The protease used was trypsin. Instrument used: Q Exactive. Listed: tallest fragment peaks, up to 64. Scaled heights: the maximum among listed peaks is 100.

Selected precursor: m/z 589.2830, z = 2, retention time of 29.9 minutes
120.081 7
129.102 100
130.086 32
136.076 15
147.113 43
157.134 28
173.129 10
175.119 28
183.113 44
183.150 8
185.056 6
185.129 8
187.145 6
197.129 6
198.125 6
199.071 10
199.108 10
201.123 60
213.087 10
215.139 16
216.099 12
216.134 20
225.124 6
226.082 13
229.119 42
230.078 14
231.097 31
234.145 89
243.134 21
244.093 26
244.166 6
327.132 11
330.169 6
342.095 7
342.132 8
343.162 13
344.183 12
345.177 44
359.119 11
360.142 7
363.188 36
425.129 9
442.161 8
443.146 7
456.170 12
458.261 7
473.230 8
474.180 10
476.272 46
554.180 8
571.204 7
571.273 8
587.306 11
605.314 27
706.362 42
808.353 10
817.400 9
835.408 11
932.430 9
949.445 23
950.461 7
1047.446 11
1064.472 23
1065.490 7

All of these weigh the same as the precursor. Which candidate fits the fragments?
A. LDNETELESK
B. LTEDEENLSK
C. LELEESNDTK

Answer: A
Matched ions (b and y): 11 for A, 5 for B and 4 for C.

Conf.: 0.99
Marked peaks: 129.102 = y1-H2O+, 130.086 = y1-NH3+, 147.113 = y1+, 201.123 = a2+, 213.087 = internal-ET-H2O, 215.139 = internal-EL-CO, 216.099 = internal-NE-CO, 216.134 = y2-H2O+, 225.124 = internal-EL-H2O, 226.082 = internal-NE-H2O, 229.119 = b2+, 230.078 = internal-DN, 231.097 = internal-ET, 234.145 = y2+, 243.134 = internal-EL, 244.093 = internal-NE, 330.169 = internal-LES, 342.132 = internal-ETE-H2O, 343.162 = b3+, 344.183 = internal-TEL, 345.177 = y3-H2O+, 359.119 = internal-DNE, 360.142 = internal-ETE, 363.188 = y3+, 458.261 = y4-H2O+, 474.180 = internal-NETE, 476.272 = y4+, 587.306 = y5-H2O+, 605.314 = y5+, 706.362 = y6+, 817.400 = y7-H2O+, 835.408 = y7+, 949.445 = y8+, 1047.446 = y9-NH3+, 1064.472 = y9+